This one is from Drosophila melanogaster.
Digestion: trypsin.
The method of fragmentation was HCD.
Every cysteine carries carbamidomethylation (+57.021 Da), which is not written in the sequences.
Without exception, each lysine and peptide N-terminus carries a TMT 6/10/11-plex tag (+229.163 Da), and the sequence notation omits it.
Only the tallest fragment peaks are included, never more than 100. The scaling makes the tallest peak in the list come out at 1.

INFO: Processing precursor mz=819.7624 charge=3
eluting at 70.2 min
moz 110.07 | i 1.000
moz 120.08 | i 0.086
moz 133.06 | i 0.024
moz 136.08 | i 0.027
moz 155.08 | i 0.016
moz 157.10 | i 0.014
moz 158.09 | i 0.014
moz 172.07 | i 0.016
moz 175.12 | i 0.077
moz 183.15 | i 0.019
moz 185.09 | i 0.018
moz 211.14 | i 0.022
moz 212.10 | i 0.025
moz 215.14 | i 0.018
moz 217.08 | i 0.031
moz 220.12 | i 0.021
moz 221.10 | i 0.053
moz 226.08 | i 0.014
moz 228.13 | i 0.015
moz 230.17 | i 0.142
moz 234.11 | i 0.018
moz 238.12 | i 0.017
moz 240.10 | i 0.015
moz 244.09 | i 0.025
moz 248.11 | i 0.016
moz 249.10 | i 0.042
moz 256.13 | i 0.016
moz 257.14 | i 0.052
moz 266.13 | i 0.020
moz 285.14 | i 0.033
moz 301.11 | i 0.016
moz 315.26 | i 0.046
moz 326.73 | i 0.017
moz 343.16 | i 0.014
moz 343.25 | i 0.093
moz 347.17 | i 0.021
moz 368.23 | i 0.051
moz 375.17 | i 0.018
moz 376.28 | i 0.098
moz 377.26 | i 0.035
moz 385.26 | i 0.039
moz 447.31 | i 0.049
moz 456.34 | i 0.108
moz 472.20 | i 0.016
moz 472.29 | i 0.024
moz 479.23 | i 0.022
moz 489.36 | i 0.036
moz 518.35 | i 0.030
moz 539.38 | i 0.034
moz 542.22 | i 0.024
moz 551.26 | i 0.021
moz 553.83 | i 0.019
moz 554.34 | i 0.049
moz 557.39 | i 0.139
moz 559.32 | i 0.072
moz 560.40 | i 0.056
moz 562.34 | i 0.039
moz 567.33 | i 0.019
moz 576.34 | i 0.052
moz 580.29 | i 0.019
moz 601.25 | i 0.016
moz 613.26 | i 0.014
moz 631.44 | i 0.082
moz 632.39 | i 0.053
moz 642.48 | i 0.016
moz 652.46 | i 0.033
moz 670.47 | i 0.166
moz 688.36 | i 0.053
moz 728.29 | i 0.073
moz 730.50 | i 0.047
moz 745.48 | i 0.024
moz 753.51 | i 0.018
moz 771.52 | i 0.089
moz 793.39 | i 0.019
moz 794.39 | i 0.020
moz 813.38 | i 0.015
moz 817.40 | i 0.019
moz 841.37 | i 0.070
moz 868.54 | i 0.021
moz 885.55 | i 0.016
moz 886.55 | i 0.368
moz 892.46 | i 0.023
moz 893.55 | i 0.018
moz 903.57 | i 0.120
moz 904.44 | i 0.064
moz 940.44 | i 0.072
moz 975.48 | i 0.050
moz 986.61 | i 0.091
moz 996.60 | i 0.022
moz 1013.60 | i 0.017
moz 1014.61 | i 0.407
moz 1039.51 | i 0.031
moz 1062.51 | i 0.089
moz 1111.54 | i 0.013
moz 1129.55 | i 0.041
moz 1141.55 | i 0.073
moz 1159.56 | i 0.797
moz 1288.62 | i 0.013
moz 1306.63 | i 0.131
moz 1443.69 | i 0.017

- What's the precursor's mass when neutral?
  Mass (neutral) 2456.265 Da, computed as (m/z − 1.00728) × 3.

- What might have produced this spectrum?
  IITLTDQHFPSASEESSPIR
Assignment confidence: 0.99

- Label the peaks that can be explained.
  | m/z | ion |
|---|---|
| 110.07 | imm(H) |
| 120.08 | imm(F) |
| 157.10 | internal PS-28 |
| 158.09 | y1-17 |
| 175.12 | y1 |
| 183.15 | internal PI-28 |
| 185.09 | internal PS |
| 211.14 | internal PI |
| 215.14 | internal IT |
| 217.08 | internal TD |
| 228.13 | y4-17^2+ |
| 230.17 | cleaved tag |
| 238.12 | internal PSA-18 |
| 244.09 | internal DQ |
| 256.13 | internal PSA |
| 257.14 | internal HF-28 |
| 266.13 | internal QH |
| 285.14 | internal HF |
| 315.26 | a1 |
| 343.16 | internal PSAS |
| 343.25 | b1 |
| 368.23 | y3-17 |
| 385.26 | y3 |
| 456.34 | b2 |
| 472.20 | internal PSASE |
| 472.29 | y4 |
| 539.38 | b3-18 |
| 557.39 | b3 |
| 559.32 | y5 |
| 567.33 | b8-18^2+ |
| 576.34 | b8^2+ |
| 580.29 | y11^2+ |
| 601.25 | internal PSASEE |
| 642.48 | a4 |
| 652.46 | b4-18 |
| 670.47 | b4 |
| 688.36 | y6 |
| 753.51 | b5-18 |
| 771.52 | b5 |
| 817.40 | y7 |
| 868.54 | b6-18 |
| 886.55 | b6 |
| 904.44 | y8 |
| 975.48 | y9 |
| 986.61 | a7 |
| 996.60 | b7-18 |
| 1014.61 | b7 |
| 1062.51 | y10 |
| 1141.55 | y11-18 |
| 1159.56 | y11 |
| 1288.62 | y12-18 |
| 1306.63 | y12 |
| 1443.69 | y13 |

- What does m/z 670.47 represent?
  m/z 670.47 is identified as b4, representing the first 4 residues (IITL), charge 1+.

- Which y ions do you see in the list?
  y1, y3, y4, y5, y6, y7, y8, y9, y10, y11, y12 and y13.

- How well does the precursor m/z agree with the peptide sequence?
  Using the theoretical m/z of 819.7656, one obtains an error of -3.9 ppm.